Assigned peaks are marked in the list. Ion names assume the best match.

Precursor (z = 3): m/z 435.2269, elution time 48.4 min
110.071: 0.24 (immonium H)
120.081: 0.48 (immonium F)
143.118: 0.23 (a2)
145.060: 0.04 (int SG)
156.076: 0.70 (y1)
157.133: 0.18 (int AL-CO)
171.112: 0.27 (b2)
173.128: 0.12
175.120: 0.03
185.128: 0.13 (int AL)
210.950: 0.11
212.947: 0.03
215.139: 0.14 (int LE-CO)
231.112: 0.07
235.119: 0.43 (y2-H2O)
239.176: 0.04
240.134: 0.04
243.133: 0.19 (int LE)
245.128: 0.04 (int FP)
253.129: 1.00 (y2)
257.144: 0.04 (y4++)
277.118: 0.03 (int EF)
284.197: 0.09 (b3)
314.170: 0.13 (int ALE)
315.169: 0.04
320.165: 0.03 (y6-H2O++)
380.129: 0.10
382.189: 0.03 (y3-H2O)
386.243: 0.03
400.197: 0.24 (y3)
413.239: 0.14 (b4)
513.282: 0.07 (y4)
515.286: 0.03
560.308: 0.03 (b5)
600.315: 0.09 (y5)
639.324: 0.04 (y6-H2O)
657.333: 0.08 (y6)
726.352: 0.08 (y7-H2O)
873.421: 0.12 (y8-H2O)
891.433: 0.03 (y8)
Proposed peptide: VALEFSGSLFPH
Estimated confidence: 0.99
Lower-ranked matches: none found
Formula: C62H90N14O17; Explained intensity: 89%; From protein: KICSTOR complex protein ITFG2 (ITFG2, Q969R8); Neutral mass: 1302.659 Da; Order taken from the database: V1-A2

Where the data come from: This one is from Homo sapiens. The fragmentation method was HCD.